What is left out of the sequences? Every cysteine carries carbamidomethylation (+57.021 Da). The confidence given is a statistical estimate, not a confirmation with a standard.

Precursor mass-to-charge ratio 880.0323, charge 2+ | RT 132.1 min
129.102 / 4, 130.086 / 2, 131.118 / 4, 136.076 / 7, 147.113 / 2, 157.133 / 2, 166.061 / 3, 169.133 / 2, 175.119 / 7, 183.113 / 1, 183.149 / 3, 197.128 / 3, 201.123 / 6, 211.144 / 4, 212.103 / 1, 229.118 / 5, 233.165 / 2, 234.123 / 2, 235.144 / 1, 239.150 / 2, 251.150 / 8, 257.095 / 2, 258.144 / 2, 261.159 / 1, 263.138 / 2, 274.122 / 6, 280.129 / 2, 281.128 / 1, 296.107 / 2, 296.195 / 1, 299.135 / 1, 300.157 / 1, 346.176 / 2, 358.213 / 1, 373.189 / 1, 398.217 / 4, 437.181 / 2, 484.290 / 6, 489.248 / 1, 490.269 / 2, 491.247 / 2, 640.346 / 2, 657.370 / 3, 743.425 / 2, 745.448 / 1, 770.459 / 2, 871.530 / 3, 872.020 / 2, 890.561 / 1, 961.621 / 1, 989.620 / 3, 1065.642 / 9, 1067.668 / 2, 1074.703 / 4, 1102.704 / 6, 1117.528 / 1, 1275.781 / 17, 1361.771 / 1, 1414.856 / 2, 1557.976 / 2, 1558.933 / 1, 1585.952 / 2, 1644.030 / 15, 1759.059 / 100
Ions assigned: 175.119 [y1]; 657.370 [y6]; 770.459 [y7]; 1065.642 [y10]; 1275.781 [y12]; 1644.030 [y15]; 229.118 [b2]; 484.290 [b4]; 890.561 [b8]; 989.620 [b9]; 1102.704 [b10]; 640.346 [y6-NH3]; 1414.856 [y13-NH3]; 201.123 [a2]; 961.621 [a9]; 1074.703 [a10]; 871.530 [precursor-NH3++]; 1759.059 [precursor]; 281.128 [internal-PNS-H2O]; 296.195 [internal-PVV]; 299.135 [internal-PNS]
Leading candidate: DIVRPLPVVLPNSALR
Assignment confidence: high
Modified residues: none | Share of listed intensity explained: 66% | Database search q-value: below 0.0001 | Neutral mass: 1758.050 Da

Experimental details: This sample is of Schistosoma mansoni origin. The sample: material: male head; time: adult, 45 days after mouse infection; sex: male. Protein cleavage by trypsin.